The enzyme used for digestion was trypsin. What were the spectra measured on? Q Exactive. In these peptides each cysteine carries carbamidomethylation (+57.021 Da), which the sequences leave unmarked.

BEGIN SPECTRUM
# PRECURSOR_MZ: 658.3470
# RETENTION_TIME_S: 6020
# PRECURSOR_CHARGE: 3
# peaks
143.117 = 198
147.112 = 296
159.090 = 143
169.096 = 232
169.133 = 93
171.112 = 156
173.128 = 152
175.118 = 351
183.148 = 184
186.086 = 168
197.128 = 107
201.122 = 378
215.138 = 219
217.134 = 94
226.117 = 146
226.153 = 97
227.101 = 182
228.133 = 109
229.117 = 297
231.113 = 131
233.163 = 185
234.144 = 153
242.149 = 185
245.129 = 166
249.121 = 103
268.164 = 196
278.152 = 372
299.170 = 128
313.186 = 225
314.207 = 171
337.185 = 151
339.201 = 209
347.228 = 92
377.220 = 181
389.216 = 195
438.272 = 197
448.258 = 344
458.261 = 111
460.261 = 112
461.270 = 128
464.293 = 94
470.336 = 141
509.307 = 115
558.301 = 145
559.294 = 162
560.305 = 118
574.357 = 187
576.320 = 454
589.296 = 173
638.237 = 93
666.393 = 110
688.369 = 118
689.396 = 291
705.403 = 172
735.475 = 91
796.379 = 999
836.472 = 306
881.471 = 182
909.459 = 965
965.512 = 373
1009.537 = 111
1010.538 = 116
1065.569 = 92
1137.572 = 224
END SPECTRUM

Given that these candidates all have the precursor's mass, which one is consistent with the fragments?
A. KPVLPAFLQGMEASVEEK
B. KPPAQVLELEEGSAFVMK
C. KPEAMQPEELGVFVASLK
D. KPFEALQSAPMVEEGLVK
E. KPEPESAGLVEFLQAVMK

Which one? E, KPEPESAGLVEFLQAVMK.

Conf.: 99%
Assignments:
  147.112 y1
  278.152 y2
  377.220 y3
  448.258 y4
  576.320 y5
  689.396 y6
  836.472 y7
  965.512 y8
  226.153 b2
  796.379 b8
  909.459 b9
  1137.572 b11
  559.294 y5-NH3
  688.369 y13-NH3(2+)
  337.185 b3-H2O
  169.096 b3-H2O(2+)
  881.471 a9
  143.117 int GL-CO
  171.112 int GL
  201.122 int VE-CO
  227.101 int PE
  229.117 int VE
  231.113 int VM
  242.149 int LQ
  299.170 int QAV
  313.186 int LQA
  389.216 int FLQ